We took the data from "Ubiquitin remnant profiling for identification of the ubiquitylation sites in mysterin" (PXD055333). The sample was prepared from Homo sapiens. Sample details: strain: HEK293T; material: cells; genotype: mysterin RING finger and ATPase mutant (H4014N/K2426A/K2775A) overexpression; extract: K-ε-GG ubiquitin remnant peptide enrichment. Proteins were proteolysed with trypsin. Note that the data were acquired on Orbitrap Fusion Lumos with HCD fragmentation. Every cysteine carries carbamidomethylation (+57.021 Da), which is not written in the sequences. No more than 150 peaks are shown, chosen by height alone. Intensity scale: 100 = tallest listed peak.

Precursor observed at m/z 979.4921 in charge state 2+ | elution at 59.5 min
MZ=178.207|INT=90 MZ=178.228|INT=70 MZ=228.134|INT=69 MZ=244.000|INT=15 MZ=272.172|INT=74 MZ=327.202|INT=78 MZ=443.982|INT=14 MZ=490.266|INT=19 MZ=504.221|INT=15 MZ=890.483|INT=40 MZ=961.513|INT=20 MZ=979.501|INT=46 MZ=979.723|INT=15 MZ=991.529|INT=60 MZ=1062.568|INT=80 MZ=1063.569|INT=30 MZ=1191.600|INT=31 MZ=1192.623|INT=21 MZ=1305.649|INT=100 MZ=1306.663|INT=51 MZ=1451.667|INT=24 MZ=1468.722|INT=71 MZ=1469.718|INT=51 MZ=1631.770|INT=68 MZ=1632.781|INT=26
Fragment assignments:
228.134,b2
272.172,y2
327.202,b3
490.266,b4
890.483,y7
991.529,y8
1062.568,y9
1063.569,y9 iso1
1191.600,y10
1305.649,y11
1306.663,y11 iso1
1468.722,y12
1469.718,y12 iso1
1631.770,y13
1632.781,y13 iso1
Sequence: INVYYNEATGGK[+114.0429]YVPR
Reliability: very high, 99%
Formula: C88H132N24O27
Share of listed intensity explained: 72%
Protein match: Tubulin beta-4B chain (TUBB4B, P68371)
Protein positions: 47-62
Protein's organism: Homo sapiens
Stretches of unproven order: I1-N2, G10-V14, P15-R16